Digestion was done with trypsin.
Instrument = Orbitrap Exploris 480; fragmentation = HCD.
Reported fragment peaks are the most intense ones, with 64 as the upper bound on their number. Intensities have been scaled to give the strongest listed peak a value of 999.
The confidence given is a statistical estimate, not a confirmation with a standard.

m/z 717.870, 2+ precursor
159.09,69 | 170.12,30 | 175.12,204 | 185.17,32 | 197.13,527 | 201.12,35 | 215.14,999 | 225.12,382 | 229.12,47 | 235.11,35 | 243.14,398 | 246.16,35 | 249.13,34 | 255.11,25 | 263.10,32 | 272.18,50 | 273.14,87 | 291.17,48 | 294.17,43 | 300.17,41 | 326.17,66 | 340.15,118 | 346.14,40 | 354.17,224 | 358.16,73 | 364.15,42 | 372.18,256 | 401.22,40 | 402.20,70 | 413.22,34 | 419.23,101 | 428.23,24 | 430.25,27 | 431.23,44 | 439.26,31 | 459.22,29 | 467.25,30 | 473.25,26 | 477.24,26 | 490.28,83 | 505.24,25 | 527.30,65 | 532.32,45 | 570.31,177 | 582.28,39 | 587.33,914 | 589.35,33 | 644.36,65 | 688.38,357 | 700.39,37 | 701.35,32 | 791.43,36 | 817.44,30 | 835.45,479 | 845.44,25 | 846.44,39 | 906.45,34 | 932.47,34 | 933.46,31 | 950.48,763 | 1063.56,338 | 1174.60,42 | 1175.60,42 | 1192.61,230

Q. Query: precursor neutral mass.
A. A neutral mass of 1433.725 Da follows from (m/z − 1.00728) × 2.

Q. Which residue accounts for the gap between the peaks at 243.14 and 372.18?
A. Taking the difference yields 129.04, in agreement with glutamate (E), residue mass 129.04.

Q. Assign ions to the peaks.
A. y_1 175.12, y_2 246.16, y_4 490.28, y_5 587.33, y_6 688.38, y_7 835.45, y_8 950.48, y_9 1063.56, y_10 1192.61, b_2 243.14, b_3 372.18, y_4-NH3 473.25, y_5-NH3 570.31, y_7-H2O 817.44, y_8-H2O 932.47, y_10-H2O 1174.60, b_2-H2O 225.12, b_3-H2O 354.17, b_4-H2O 467.25, b_5-H2O 582.28, a_2 215.14, int(ID-CO) 201.12, int(ID) 229.12, int(DF-CO) 235.11, int(FT) 249.13, int(DF) 263.10, int(EID-H2O) 340.15, int(DFT-H2O) 346.14, int(EID) 358.16, int(DFT) 364.15, int(PPFA) 413.22, int(IDFT) 477.24, int(EIDF) 505.24, y_10-H2O M+1 1175.60

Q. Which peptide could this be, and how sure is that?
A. EIEIDFTPPFAR
Confidence: 0.99

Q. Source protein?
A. Lysine--tRNA ligase (101740883, A0A8R2AK49), residues 381 to 392.

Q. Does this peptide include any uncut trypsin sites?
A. It has none.

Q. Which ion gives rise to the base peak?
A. What appears at m/z 215.14 is a_2, namely the first 2 residues (EI), charge 1+, minus CO.